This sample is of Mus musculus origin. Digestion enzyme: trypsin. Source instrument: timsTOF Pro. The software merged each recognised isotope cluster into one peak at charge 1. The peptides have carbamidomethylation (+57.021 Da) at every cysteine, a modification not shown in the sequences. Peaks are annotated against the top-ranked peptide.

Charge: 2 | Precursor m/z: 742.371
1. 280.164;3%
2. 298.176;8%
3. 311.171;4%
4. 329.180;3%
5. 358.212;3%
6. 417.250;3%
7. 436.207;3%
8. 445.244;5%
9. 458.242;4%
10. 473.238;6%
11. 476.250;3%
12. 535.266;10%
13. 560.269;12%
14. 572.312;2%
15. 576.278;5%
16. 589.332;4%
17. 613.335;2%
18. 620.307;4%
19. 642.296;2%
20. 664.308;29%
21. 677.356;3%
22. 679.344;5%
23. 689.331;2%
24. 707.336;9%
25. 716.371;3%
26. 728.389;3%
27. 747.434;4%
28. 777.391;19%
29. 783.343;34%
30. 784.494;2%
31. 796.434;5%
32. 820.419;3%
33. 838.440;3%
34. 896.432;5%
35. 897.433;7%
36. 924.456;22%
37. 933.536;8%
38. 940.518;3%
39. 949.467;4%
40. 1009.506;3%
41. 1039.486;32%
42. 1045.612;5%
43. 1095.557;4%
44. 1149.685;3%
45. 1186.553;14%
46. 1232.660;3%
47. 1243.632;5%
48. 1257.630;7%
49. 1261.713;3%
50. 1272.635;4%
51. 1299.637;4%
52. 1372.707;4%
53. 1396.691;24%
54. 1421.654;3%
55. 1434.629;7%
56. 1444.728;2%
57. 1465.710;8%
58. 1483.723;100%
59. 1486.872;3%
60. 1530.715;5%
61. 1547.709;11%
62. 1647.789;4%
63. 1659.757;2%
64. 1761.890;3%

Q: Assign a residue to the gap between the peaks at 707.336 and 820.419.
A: Taking the difference yields 113.083, in agreement with leucine or isoleucine (L/I), residue mass 113.084.

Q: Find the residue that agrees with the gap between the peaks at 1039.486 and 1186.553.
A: For a gap of 147.067, the match is phenylalanine (F), with residue mass 147.068.

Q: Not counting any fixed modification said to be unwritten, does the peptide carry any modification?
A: No modification to report.

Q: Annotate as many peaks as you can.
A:
535.266  y4
664.308  y5 +E
777.391  y6 +I
924.456  y7 +F
1039.486  y8 +D
1186.553  y9 +F
1299.637  y10 +L
1396.691  y11 +P
298.176  b3 +SPL
445.244  b4 +F
560.269  b5 +D
707.336  b6 +F
820.419  b7 +I
949.467  b8 +E
280.164  b3-H2O
689.331  b6-H2O
417.250  a4
679.344  a6
1483.723  p
358.212  int(PLF)
473.238  int(PLFD)
620.307  int(PLFDF)

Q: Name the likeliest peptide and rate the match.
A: SPLFDFIESCLR
Assignment confidence: highly likely, 90%
Not ruled out: none close

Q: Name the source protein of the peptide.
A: Coatomer subunit gamma-2 (Copg2, Q9QXK3), residues 249 to 260; the same sequence is also encoded elsewhere (other genes: 1).

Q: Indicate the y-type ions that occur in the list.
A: y4, y5, y6, y7, y8, y9, y10 and y11.